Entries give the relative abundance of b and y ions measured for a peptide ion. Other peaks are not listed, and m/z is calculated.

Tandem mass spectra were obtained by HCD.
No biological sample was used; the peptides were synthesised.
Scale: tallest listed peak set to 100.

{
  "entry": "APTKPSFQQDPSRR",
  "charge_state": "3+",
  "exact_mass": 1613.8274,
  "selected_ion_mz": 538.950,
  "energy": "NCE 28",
  "MZ": [169.097,175.119,258.156,270.145,398.240,609.305,673.352,723.876,772.402,1100.537],
  "I": [10,2,33,5,5,100,17,40,7,10],
  "annotation": ["b2","y1","y4++","b3","b4","y10++","y11++","y12++","y13++","b10"]
}

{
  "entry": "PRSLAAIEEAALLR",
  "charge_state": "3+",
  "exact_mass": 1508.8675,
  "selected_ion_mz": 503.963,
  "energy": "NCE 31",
  "MZ": [175.119,263.161,272.184,288.203,298.679,355.221,401.287,419.743,454.277,472.324,484.264,519.783,525.314,543.361,596.352,672.404,709.436,801.446,838.478,914.531,967.521],
  "I": [9,2,2,15,7,4,21,6,2,36,6,2,14,44,100,46,40,43,18,2,5],
  "annotation": ["y1","b5++","y5++","y2","b6++","b7++","y3","b8++","b4","y4","b9++","b10++","b5","y5","b6","y6","b7","y7","b8","y8","b9"]
}

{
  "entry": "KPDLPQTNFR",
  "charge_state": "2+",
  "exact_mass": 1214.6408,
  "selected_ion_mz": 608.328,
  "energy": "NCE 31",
  "MZ": [175.119,226.155,341.182,381.698,438.240,454.266,537.278,544.280,665.337,762.389,875.473,990.500,1087.553],
  "I": [13,16,8,10,3,19,5,19,5,100,44,31,65],
  "annotation": ["y1","b2","b3","y6++","y7++","b4","y4","y9++","y5","y6","y7","y8","y9"]
}

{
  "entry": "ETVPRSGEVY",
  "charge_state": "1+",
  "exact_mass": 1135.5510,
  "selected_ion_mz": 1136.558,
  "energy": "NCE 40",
  "MZ": [182.081,231.098,281.150,330.166,583.320,670.352,710.347,727.373,807.400,856.416,906.468,955.484,1007.516],
  "I": [13,84,26,11,54,10,15,26,100,100,18,46,52],
  "annotation": ["y1","b2","y2","b3","b5","b6","y6","b7","y7","b8","y8","b9","y9"]
}

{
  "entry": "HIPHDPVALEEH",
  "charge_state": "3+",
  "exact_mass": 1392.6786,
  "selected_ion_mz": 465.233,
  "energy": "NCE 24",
  "MZ": [156.077,243.135,251.150,285.119,300.648,349.174,397.706,398.709,414.162,434.227,455.219,485.262,490.769,523.749,527.246,555.291,572.275,598.283,600.289,619.812,628.817,697.342,794.404,796.410,867.447,909.431],
  "I": [19,23,22,9,100,26,79,31,6,16,7,7,6,3,12,8,16,41,23,5,3,8,27,3,1,3],
  "annotation": ["y1","b4++","b2","y2","b5++","b6++","y7++","b7++","y3","b8++","y8++","b4","b9++","y9++","y4","b10++","y10++","y5","b5","b11++","y11++","b6","y7","b7","b8","y8"]
}

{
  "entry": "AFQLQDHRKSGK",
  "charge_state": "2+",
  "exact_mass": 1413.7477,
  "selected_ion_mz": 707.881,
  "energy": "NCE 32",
  "MZ": [219.113,291.166,347.171,419.261,460.255,534.799,562.802,575.362,598.828,634.828,672.363,703.341,712.421,827.448,955.507,1068.591,1196.649],
  "I": [35,26,83,17,14,33,11,18,32,30,30,13,100,43,52,57,21],
  "annotation": ["b2","y3","b3","y4","b4","y9++","b9++","y5","y10++","b11++","y11++","b6","y6","y7","y8","y9","y10"]
}

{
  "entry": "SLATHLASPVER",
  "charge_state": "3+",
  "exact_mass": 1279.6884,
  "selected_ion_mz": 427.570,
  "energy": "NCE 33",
  "MZ": [175.119,201.123,250.645,255.637,304.162,312.179,391.214,403.230,454.751,500.283,505.275,510.267,540.793,587.315,597.336,623.351,658.352,694.388,771.436,781.420,908.495,1009.543],
  "I": [38,24,15,1,8,1,4,14,46,39,9,7,14,38,3,3,100,2,72,2,7,1],
  "annotation": ["y1","b2","y4++","b5++","y2","b6++","b8++","y3","y8++","y4","y9++","b5","y10++","y5","y11++","b6","y6","b7","y7","b8","y8","y9"]
}

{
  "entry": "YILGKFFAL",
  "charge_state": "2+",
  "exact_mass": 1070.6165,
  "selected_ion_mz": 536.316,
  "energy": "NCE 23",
  "MZ": [132.102,203.139,277.155,390.239,398.242,454.784,470.768,625.371,682.392,795.476,869.492,908.560,940.529],
  "I": [6,4,43,4,3,1,2,2,23,100,5,4,11],
  "annotation": ["y1","y2","b2","b3","y7++","y8++","b8++","y5","y6","y7","b7","y8","b8"]
}

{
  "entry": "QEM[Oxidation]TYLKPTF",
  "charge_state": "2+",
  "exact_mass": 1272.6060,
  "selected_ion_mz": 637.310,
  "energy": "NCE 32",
  "MZ": [166.086,258.108,267.134,364.187,384.718,405.144,435.242,492.282,506.192,554.771,605.366,669.255,768.429,782.339,869.477,1016.512],
  "I": [32,14,33,100,2,6,4,45,4,4,19,4,15,3,25,6],
  "annotation": ["y1","b2","y2","y3","y6++","b3","y7++","y4","b4","b9++","y5","b5","y6","b6","y7","y8"]
}

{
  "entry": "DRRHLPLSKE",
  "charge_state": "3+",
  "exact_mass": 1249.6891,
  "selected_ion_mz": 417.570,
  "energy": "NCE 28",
  "MZ": [148.060,214.622,276.155,283.151,287.166,339.693,363.187,388.220,412.237,428.236,444.762,488.278,552.325,573.324],
  "I": [52,3,6,4,4,10,2,4,45,3,27,45,100,7],
  "annotation": ["y1","b3++","y2","b4++","y5++","b5++","y3","b6++","y7++","b3","b7++","b8++","b9++","y5"]
}

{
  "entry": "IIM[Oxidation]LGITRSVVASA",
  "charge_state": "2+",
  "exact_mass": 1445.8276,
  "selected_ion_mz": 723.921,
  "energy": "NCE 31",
  "MZ": [177.087,227.175,248.124,347.193,374.211,457.778,501.294,544.316,550.828,600.363,635.881,657.400,689.394,790.442,903.526,914.549,960.547,1001.581,1073.631,1100.650,1199.718,1220.667,1270.755],
  "I": [57,44,22,6,100,7,22,20,10,11,3,5,8,33,18,5,86,11,59,35,31,33,17],
  "annotation": ["y2","b2","y3","y4","b3","b8++","b9++","b5","b10++","b11++","b12++","b6","y7","y8","y9","b8","y10","b9","y11","b10","b11","y12","b12"]
}